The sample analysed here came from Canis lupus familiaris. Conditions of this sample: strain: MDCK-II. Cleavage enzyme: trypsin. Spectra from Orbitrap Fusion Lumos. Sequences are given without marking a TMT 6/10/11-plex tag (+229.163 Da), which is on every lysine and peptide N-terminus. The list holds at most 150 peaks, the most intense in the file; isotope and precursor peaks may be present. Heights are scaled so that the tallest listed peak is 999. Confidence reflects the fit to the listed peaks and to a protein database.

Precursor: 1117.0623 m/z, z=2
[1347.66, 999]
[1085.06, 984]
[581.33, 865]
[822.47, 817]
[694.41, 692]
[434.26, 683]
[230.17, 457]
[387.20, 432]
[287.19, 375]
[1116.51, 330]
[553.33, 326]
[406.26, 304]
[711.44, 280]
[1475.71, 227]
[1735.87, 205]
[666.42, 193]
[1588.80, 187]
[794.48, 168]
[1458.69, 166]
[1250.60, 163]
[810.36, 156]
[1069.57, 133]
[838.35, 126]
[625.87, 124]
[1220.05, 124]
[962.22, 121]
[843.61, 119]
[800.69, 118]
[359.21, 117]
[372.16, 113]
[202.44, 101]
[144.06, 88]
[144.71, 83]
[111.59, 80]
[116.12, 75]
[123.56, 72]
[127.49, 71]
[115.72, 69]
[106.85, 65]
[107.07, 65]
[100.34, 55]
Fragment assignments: b1 +G 287.19; b2 +F 434.26; b3 +F 581.33; b4 +I 694.41; b5 +Q 822.47; y3-CH4SO 387.20; y11-CH4SO 1250.60; y12-CH4SO 1347.66; y13-CH4SO 1475.71; y14-CH4SO 1588.80; y15-CH4SO 1735.87; a2 406.26; a3 553.33; a4 666.42; a5 794.48; p-CH4SO²⁺ 1085.06; tag ion 230.17
Suggested sequence: GFFIQPTVFSNVTDEM[Oxidation]R, 0.90
Molecular formula: C98[13C]4H154N23[15N]O30S | Calculated mass: 2232.1088 Da | Explained intensity: 74% | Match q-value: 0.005 | From protein: aldehyde dehydrogenase (NAD(+)) (ALDH1A1, A0A8C0RUB5) | Position in protein: 379-395 | Measured neutral mass: 2232.110 Da